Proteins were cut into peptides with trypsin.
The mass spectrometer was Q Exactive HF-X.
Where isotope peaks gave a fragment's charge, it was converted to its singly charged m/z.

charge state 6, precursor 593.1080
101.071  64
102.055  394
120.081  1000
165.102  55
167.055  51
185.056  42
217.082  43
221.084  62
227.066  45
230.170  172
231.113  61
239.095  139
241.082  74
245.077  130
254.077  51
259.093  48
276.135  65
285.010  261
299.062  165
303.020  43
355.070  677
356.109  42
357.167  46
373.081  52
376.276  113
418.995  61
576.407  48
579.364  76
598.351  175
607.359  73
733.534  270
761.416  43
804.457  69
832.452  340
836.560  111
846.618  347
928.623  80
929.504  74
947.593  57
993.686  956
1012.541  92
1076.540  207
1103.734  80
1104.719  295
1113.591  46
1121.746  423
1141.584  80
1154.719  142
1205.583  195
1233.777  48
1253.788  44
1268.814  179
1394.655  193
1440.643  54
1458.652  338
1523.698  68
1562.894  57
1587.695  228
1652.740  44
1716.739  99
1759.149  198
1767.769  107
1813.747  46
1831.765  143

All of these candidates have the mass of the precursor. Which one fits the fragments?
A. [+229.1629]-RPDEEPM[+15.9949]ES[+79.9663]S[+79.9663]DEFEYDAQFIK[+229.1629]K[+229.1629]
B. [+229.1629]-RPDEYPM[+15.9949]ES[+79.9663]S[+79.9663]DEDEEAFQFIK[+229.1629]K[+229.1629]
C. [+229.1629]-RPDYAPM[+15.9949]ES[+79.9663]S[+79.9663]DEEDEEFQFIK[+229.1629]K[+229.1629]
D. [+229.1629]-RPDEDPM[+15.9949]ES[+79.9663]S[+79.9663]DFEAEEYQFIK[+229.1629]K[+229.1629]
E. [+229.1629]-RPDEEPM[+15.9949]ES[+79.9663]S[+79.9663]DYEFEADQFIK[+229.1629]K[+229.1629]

C

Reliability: secure
Assignments:
m/z 120.08: immonium F
m/z 993.69: y4
m/z 1121.75: y5
m/z 102.06: immonium E
m/z 846.62: y3
m/z 832.45: b5
m/z 1104.72: y5-NH3
m/z 733.53: y2
m/z 1076.54: b7
m/z 1205.58: b8
m/z 1268.81: y6
m/z 598.35: b3
m/z 230.17: intact tag
m/z 245.08: int. DE
m/z 376.28: y1
m/z 1012.54: b7-CH4SO
m/z 1141.58: b8-CH4SO
m/z 241.08: int. EE-H2O
m/z 929.50: b6
m/z 804.46: a5
m/z 276.14: int. FQ
m/z 101.07: immonium Q
m/z 259.09: int. EE
m/z 227.07: int. DE-H2O
m/z 217.08: int. DE-CO
m/z 761.42: b4